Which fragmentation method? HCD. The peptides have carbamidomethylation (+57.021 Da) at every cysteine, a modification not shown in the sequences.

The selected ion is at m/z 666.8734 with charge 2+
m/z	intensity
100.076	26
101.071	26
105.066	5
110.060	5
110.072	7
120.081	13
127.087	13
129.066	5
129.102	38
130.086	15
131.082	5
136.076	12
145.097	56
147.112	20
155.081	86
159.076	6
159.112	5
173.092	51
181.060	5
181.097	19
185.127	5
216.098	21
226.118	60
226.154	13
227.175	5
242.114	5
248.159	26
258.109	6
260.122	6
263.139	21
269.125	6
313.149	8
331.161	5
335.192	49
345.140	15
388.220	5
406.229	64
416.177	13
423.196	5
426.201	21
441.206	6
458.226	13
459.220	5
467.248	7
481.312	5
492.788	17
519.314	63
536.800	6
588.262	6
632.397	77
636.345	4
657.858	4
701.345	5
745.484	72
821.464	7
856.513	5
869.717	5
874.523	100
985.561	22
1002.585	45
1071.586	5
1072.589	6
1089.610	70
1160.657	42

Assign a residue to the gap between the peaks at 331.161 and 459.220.
It works out to 128.059, which fits glutamine (Q) (residue mass 128.059).

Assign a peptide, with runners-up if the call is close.
#1 ATASQEIIIASTK, 0.99

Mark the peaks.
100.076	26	unknown
101.071	26	imm Q
105.066	5	unknown
110.060	5	unknown
110.072	7	unknown
120.081	13	unknown
127.087	13	unknown
129.066	5	unknown
129.102	38	y1-H2O
130.086	15	y1-NH3
131.082	5	internal AS-CO
136.076	12	unknown
145.097	56	a2
147.112	20	y1
155.081	86	b2-H2O
159.076	6	internal AS
159.112	5	unknown
173.092	51	b2
181.060	5	unknown
181.097	19	unknown
185.127	5	internal IA
216.098	21	internal SQ
226.118	60	b3-H2O
226.154	13	unknown
227.175	5	internal II
242.114	5	internal TAS-H2O
248.159	26	y2
258.109	6	internal QE
260.122	6	internal TAS
263.139	21	unknown
269.125	6	unknown
313.149	8	b4-H2O
331.161	5	b4
335.192	49	y3
345.140	15	internal SQE
388.220	5	y4-H2O
406.229	64	y4
416.177	13	internal ASQE
423.196	5	unknown
426.201	21	unknown
441.206	6	b5-H2O
458.226	13	internal SQEI
459.220	5	b5
467.248	7	unknown
481.312	5	unknown
492.788	17	y9-H2O++
519.314	63	y5
536.800	6	y10-NH3++
588.262	6	b6
632.397	77	y6
636.345	4	unknown
657.858	4	unknown
701.345	5	b7
745.484	72	y7
821.464	7	unknown
856.513	5	y8-H2O
869.717	5	unknown
874.523	100	y8
985.561	22	y9-NH3
1002.585	45	y9
1071.586	5	unknown
1072.589	6	y10-NH3
1089.610	70	y10
1160.657	42	y11

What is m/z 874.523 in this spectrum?
m/z 874.523: y8, the last 8 residues (EIIIASTK), charge 1+.